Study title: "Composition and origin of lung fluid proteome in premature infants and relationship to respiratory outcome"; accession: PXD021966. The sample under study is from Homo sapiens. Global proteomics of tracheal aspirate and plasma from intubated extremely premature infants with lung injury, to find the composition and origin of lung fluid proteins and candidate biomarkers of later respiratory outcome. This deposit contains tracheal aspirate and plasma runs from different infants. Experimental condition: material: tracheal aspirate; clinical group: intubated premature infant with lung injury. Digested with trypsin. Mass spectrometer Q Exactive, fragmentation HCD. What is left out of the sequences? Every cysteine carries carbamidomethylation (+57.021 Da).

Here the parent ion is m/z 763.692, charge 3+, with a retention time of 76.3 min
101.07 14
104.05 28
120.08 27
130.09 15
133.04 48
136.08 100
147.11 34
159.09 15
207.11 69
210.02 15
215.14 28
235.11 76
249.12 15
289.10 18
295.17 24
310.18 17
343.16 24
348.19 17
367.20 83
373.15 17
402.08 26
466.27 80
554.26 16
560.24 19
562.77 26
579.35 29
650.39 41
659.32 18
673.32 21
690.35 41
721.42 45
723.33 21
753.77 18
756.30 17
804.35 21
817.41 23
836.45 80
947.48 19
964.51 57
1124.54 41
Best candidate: AYIDNLMADGTCQDAAIVGYK
Estimated confidence: high
Other candidates: -
Elemental formula: C98H153N25O34S2; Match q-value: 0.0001; Protein match: Profilin-1 (PFN1, P07737); Location: 6-26; Organism: Homo sapiens; Observed mass: 2288.054 Da; Peptide ends: one end was not made by the enzyme
Matched peaks:
101.07 14 Imm-Q
104.05 28 Imm-M
120.08 27 ?
130.09 15 y1-NH3
133.04 48 Imm-C(cam)
136.08 100 Imm-Y
147.11 34 y1
159.09 15 ?
207.11 69 a2
210.02 15 ?
215.14 28 ?
235.11 76 b2
249.12 15 ?
289.10 18 int(CQ)
295.17 24 ?
310.18 17 y2
343.16 24 int(IDN)
348.19 17 b3
367.20 83 y3
373.15 17 ?
402.08 26 ?
466.27 80 y4
554.26 16 y10-NH3 2+
560.24 19 b5-NH3
562.77 26 y10 2+
579.35 29 y5
650.39 41 y6
659.32 18 ?
673.32 21 b6-NH3
690.35 41 b6
721.42 45 y7
723.33 21 ?
753.77 18 ?
756.30 17 ?
804.35 21 b7-NH3
817.41 23 ?
836.45 80 y8
947.48 19 y9-NH3
964.51 57 y9
1124.54 41 y10